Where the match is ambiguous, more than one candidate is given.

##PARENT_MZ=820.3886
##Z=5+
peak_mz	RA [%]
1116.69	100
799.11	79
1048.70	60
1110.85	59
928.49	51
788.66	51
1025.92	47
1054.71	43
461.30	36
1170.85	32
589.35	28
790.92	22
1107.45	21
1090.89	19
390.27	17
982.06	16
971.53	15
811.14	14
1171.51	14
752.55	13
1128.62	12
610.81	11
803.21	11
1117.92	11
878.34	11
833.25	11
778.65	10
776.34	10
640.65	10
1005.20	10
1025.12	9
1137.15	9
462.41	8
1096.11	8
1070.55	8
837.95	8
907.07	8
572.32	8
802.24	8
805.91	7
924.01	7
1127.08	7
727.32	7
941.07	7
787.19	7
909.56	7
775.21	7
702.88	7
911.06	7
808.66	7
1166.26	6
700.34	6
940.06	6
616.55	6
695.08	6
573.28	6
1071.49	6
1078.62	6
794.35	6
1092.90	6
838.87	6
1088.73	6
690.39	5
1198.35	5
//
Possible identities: unassigned
Neutral mass: 4096.907 Da

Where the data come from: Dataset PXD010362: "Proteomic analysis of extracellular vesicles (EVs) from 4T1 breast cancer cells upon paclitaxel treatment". Sampled organism(s): Mus musculus. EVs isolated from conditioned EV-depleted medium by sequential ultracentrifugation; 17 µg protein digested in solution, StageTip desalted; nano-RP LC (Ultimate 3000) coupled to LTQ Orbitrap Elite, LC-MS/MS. Experimental condition: strain: 4T1; material: extracellular vesicles; treatment: paclitaxel; time: 72 h; medium: EV-depleted medium with 5% FBS. Instrument: LTQ Orbitrap Elite. Low-resolution MS/MS; allow 0.5 m/z on fragment masses.